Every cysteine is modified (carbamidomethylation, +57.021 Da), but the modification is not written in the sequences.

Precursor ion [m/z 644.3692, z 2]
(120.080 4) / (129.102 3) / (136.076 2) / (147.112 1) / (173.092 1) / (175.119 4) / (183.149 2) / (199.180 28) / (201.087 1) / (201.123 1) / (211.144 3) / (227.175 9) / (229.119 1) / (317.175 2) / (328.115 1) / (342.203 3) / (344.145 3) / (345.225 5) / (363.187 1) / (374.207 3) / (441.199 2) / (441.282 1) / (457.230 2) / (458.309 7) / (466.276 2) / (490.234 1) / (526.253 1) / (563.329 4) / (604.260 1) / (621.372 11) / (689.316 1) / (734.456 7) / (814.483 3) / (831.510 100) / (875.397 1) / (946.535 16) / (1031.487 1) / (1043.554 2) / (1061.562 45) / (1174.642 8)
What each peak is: y(1) at 175.119, y(3) at 345.225, y(4) at 458.309, y(5) at 621.372, y(6) at 734.456, y(7) at 831.510, y(8) at 946.535, y(9) at 1061.562, y(10) at 1174.642, b(2) at 227.175, b(3) at 342.203, b(4) at 457.230, y(4)-NH3 at 441.282, y(7)-NH3 at 814.483, y(9)-H2O at 1043.554, a(2) at 199.180, int PL-CO at 183.149, int LD-CO at 201.123, int PL at 211.144, int LD at 229.119, int DDP at 328.115, int LDD at 344.145, int PLY at 374.207, int LDDP at 441.199, immonium Y at 136.076
Likeliest peptide: LLDDPLYIGLR (99%)
Theoretical neutral mass: 1286.7234 Da
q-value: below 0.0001
Precursor neutral mass: 1286.724 Da
Order not fixed by the main ion series: G9-L10
Further peaks fit a co-eluting peptide: AESAAEGATLGVWYYTDK, 3+, precursor 644.64. Ions: y(1) at 147.112, b(2) at 201.087, y(3) at 363.187, y(4) at 526.253, y(5) at 689.316, y(6) at 875.397, y(8) at 1031.487

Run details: Conditions of this sample: organism: Cuerna striata; material: spermatostyles (pooled from several males); extract: SDS-PAGE gel slice, in-gel tryptic digest; fraction: gel slice 2. Digested with trypsin. What were the spectra measured on? Orbitrap Fusion Lumos.